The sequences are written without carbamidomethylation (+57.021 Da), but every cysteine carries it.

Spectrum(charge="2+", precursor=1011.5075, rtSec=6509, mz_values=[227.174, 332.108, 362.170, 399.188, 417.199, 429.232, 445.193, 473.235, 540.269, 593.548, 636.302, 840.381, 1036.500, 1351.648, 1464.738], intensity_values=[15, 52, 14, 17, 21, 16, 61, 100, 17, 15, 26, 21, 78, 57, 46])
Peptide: ESDIIISDLPVGFYPNDK - fairly confident, 90%
Molecular formula: C92H140N20O31 | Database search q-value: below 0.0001 | From protein: DNA methylase adenine-specific domain-containing protein (SMU_1979c, Q8DS56) | Location: 176-193 | Residues whose order the peaks leave open: E1-D3, S7-L9, P10-V11, G12-F13, P15-K18
Peak labels: 473.24 [y4]; 1036.50 [y9]; 445.19 [b4]; 1351.65 [y12]; 332.11 [b3]; 1464.74 [y13]; 636.30 [y5]; 417.20 [a4]; 840.38 [y7]; 540.27 [b5-H2O]; 429.23 [int(SDII)]; 227.17 [int(II)]

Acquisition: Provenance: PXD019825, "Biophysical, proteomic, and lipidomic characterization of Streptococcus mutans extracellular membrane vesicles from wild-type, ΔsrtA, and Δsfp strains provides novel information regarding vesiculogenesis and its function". Sample source (organism): Streptococcus mutans serotype C. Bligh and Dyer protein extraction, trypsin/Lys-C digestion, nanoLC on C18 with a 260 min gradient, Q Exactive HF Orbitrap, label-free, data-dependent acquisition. Sample details: material: cytoplasmic membrane; medium: Terleckyj defined medium; genotype: srtA deletion. Proteins were proteolysed with trypsin. Instrument: Q Exactive HF.